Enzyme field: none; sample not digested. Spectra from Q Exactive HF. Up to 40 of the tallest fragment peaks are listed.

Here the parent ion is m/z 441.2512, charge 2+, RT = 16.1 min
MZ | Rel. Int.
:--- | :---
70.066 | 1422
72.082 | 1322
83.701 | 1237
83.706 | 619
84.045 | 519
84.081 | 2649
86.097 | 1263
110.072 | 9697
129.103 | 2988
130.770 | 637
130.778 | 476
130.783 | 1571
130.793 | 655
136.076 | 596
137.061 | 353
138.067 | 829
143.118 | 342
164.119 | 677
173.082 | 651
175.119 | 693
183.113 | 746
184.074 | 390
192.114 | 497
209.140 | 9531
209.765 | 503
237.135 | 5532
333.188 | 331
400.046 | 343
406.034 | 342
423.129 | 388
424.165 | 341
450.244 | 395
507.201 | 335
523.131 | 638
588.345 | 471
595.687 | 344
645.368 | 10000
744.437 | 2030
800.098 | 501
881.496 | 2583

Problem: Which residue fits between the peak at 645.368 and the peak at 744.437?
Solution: Measured gap 99.069 versus residue mass 99.068: a match to valine (V).

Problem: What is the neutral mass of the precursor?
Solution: 880.488 Da, obtained as 2 × (m/z − 1.00728).

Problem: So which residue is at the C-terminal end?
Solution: R, arginine.

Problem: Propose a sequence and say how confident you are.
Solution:
#1 HVGGVVSAR (0.99)

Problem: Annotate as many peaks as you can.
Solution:
V immonium	72.082
H immonium	110.072
y1	175.119
a2	209.140
b2	237.135
y3	333.188
b5	450.244
y6	588.345
y7	645.368
y8	744.437
p	881.496

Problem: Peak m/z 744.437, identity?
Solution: The ion at m/z 744.437 is y8, corresponding to the last 8 residues (VGGVVSAR), charge 1+.

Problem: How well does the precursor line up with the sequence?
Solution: Calc. m/z 441.2512, error -0.1 ppm.

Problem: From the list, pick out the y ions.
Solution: y1, y3, y6, y7 and y8.

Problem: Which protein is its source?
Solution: C2 domain-containing protein 5 (C2CD5, Q86YS7), residues 363 to 371.